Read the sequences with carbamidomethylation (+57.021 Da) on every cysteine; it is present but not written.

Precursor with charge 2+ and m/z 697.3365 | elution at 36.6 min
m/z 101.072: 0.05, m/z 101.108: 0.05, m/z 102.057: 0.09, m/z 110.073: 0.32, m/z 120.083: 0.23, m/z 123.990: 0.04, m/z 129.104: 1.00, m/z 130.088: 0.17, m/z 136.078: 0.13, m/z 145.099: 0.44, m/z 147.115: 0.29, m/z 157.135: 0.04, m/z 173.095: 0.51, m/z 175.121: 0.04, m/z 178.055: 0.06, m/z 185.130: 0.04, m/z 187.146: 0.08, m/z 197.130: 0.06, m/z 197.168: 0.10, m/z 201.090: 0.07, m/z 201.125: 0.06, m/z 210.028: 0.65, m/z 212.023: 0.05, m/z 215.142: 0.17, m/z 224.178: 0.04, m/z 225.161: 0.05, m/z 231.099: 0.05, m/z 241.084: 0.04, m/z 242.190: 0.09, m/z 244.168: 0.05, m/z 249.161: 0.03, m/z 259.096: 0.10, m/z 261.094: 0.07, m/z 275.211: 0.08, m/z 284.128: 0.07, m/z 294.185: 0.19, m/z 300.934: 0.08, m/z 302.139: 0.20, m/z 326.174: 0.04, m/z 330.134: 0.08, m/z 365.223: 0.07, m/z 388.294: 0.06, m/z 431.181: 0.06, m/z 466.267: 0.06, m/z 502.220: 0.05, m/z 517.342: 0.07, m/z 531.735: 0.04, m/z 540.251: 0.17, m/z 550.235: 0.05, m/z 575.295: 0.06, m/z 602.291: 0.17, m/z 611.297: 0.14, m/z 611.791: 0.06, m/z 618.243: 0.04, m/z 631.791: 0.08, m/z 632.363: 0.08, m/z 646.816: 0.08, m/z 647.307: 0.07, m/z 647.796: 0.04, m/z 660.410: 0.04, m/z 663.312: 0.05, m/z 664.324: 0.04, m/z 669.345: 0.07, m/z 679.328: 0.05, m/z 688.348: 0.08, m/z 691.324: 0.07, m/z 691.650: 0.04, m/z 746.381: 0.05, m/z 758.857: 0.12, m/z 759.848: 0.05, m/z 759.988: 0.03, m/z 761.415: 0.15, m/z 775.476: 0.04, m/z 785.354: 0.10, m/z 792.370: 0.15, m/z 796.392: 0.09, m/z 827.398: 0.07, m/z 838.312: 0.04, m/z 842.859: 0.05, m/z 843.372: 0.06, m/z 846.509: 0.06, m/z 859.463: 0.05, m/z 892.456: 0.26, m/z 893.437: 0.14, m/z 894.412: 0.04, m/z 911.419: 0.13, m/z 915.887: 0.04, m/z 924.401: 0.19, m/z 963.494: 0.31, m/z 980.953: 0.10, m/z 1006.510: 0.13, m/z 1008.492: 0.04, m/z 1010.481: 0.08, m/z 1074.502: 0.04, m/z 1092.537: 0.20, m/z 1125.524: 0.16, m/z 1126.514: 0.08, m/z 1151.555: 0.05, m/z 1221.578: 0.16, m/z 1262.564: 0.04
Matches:
  TAEEAMEDELKK (99%)
Modifications: none | Mass error: +10.2 ppm | Cleavages seen: 11 of 11 | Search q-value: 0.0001 | Neutral mass: 1392.658 Da
Assigned peaks:
  129.104 y1-H2O
  173.095 b2
  145.099 a2
  963.494 y8
  147.115 y1
  892.456 y7
  1092.537 y9
  302.139 b3
  130.088 y1-NH3
  602.291 y10-H2O++
  1221.578 y10
  761.415 y6
  611.297 y10++
  102.057 immonium E
  275.211 y2
  330.134 internal-AEE
  632.363 y5
  646.816 y11++
  284.128 b3-H2O
  517.342 y4
  388.294 y3
  431.181 b4
  502.220 b5
  101.108 immonium K

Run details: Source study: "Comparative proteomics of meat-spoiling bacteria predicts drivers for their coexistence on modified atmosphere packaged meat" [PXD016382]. Conditions of this sample: material: bacterial cells; medium: meat simulation medium; time: exponential growth phase. Cleavage enzyme: trypsin. Acquisition details: instrument Q Exactive HF-X, fragmentation HCD.